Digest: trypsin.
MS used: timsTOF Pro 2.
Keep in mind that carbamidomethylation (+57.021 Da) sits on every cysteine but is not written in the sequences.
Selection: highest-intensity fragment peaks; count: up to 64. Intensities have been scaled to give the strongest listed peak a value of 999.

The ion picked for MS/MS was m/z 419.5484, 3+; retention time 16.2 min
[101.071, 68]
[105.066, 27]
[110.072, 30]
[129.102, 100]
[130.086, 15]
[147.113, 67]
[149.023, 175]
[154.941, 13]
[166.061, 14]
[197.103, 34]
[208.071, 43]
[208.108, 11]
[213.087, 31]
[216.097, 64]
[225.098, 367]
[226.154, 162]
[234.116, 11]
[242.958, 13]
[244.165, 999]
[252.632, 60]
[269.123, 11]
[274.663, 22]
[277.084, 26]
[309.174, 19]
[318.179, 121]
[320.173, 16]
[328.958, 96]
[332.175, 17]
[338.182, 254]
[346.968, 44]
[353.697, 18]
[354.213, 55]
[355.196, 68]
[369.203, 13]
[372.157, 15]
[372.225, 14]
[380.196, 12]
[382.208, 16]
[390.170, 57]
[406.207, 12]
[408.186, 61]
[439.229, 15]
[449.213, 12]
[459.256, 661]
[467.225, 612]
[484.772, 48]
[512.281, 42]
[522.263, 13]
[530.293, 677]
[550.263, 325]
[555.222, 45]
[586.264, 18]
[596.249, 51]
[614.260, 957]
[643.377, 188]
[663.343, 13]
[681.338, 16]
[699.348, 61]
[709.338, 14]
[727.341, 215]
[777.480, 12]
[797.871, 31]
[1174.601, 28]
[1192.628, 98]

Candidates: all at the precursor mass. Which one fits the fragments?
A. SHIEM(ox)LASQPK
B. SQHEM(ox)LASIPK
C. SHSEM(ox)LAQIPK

(A)
Number of matched b and y ions: 12 for A, 3 for B and 3 for C.

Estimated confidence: very strong
Matched peaks: 101.071 = Imm-Q | 110.072 = Imm-H | 129.102 = y1-H2O+ | 130.086 = y1-NH3+ | 147.113 = y1+ | 197.103 = a2+ | 216.097 = int. SQ | 225.098 = b2+ | 226.154 = y2-H2O+ | 234.116 = b4++ | 244.165 = y2+ | 277.084 = int. EM(ox) | 320.173 = b3-H2O+ | 338.182 = b3+ | 354.213 = y3-H2O+ | 355.196 = y3-NH3+ | 372.157 = int. IEM(ox)-H2O | 372.225 = y3+ | 380.196 = int. HIE | 390.170 = int. IEM(ox) | 439.229 = a4+ | 449.213 = b4-H2O+ | 459.256 = y4+ | 467.225 = b4+ | 512.281 = y5-H2O+ | 530.293 = y5+ | 550.263 = b5-CH4SO+ | 586.264 = a5+ | 596.249 = b5-H2O+ | 614.260 = b5+ | 643.377 = y6+ | 663.343 = b6-CH4SO+ | 699.348 = a6+ | 709.338 = b6-H2O+ | 727.341 = b6+